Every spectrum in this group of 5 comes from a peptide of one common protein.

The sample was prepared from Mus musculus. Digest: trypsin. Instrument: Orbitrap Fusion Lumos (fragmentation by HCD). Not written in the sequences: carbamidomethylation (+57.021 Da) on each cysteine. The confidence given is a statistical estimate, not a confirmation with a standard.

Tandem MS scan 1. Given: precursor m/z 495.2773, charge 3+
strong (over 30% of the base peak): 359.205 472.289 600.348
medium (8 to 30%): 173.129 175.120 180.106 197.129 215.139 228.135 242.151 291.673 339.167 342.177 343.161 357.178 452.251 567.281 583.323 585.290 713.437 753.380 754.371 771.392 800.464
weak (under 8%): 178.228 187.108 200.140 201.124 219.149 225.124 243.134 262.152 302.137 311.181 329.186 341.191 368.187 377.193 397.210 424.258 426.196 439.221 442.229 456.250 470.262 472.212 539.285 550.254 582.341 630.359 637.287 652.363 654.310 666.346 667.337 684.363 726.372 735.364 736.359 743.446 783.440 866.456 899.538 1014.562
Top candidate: ELNLDVSIQLPSR (0.99)
Fragment ions:
y1: 175.120
y2: 262.152
y3: 359.205
y3(2+): 180.106
y4: 472.289
y5: 600.348
y6: 713.437
y7: 800.464
y8: 899.538
y9: 1014.562
b2: 243.134
b3: 357.178
b4: 470.262
b5: 585.290
b6: 684.363
b7: 771.392
y3-18: 341.191
y3-17: 342.177
y4-17(2+): 228.135
y5-18: 582.341
y5-17: 583.323
y5-18(2+): 291.673
y7-17: 783.440
b2-18: 225.124
b3-18: 339.167
b4-18: 452.251
b5-18: 567.281
b6-18: 666.346
b6-17: 667.337
b7-18: 753.380
b7-17: 754.371
a2: 215.139
a3: 329.186
int(SI-28): 173.129
int(VS): 187.108
int(SI): 201.124
int(IQ): 242.151
int(DVS): 302.137
int(NLD): 343.161
int(NLDV): 442.229
int(LNLD): 456.250

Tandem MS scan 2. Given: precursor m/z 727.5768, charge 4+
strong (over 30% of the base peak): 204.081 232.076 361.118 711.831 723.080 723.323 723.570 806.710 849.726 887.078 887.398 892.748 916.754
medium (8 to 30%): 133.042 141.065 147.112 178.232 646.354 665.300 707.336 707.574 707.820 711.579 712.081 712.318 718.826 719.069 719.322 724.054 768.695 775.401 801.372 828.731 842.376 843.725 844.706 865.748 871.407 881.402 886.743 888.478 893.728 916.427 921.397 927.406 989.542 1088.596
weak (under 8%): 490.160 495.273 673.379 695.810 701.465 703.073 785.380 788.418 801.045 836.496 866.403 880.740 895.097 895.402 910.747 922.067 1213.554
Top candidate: CAEENCFM[Oxidation]HHTEKEVTLEDRLDK (0.99)
Fragment ions:
y1: 147.112
y5: 646.354
y6: 775.401
y7: 888.478
y8: 989.542
y8(2+): 495.273
y9: 1088.596
y11(2+): 673.379
y13(2+): 788.418
y18(3+): 768.695
y19(3+): 806.710
y20(3+): 849.726
y21(3+): 892.748
y22(3+): 916.427
b2: 232.076
b3: 361.118
b4: 490.160
a1: 133.042
a2: 204.081
p-64(4+): 711.579
p-18(4+): 723.080
p-17(4+): 723.323
p-64(4+)+i: 711.831
p-64(4+)+2i: 712.081
p-17(4+)+i: 723.570
y22(3+)+i: 916.754

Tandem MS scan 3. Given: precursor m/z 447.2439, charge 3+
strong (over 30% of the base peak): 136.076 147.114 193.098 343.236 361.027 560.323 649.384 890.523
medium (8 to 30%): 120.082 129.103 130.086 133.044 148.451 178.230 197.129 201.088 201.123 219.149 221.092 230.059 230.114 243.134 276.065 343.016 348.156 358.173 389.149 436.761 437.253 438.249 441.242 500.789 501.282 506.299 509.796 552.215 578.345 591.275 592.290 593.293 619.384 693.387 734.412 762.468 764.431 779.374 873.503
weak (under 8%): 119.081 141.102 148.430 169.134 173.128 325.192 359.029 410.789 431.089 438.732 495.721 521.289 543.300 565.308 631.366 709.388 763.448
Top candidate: GYTQQLAFRQK (0.99)
Fragment ions:
y1: 147.114
y4: 578.345
y5: 649.384
y5(2+): 325.192
y6: 762.468
y7: 890.523
y8(2+): 509.796
y9(2+): 560.323
b2: 221.092
y1-18: 129.103
y1-17: 130.086
y7-17: 873.503
y7-17(2+): 437.253
y8-17(2+): 501.282
a2: 193.098
p-18(3+): 441.242
int(TQ): 230.114
int(TQQ): 358.173
imm(F): 120.082
imm(Y): 136.076
Another precursor seems to contribute: CDLYPVK [z=2] - b2 276.065, y3 343.236, b3 389.149, y4 506.299, b4 552.215, y5 619.384, y6 734.412

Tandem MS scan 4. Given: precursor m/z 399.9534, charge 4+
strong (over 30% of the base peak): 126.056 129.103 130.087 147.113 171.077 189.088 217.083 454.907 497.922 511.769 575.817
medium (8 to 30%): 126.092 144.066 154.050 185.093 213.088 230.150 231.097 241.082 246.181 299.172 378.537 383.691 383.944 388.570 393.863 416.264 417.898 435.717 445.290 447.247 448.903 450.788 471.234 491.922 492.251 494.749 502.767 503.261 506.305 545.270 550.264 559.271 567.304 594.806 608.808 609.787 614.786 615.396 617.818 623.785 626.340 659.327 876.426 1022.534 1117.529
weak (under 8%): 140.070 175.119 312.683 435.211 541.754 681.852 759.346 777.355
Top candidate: SEETKENERFTVK (0.99)
Fragment ions:
y1: 147.113
y2: 246.181
y7(2+): 447.247
y8: 1022.534
y8(2+): 511.769
y9(2+): 575.817
y10(2+): 626.340
y10(3+): 417.898
b2: 217.083
y1-18: 129.103
y1-17: 130.087
y8-18(2+): 502.767
y8-17(2+): 503.261
y9-17(2+): 567.304
y11-18(2+): 681.852
a2: 189.088

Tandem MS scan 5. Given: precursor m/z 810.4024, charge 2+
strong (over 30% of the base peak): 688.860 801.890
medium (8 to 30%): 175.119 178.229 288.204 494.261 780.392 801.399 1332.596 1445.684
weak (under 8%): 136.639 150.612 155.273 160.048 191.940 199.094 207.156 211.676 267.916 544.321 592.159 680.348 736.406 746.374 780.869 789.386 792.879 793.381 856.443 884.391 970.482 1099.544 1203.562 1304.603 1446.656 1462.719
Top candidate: AGDFLENHYRELR (0.99)
Fragment ions:
y1: 175.119
y2: 288.204
y5: 736.406
y7(2+): 494.261
y10(2+): 688.860
y11(2+): 746.374
b8: 884.391
b10: 1203.562
b11: 1332.596
b12: 1445.684
y6-17: 856.443
y7-17: 970.482
y10-17(2+): 680.348
a11: 1304.603
p-18(2+): 801.399
p-17(2+): 801.890

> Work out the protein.
Complement C3 (C3, Q2UVX4, Bos taurus).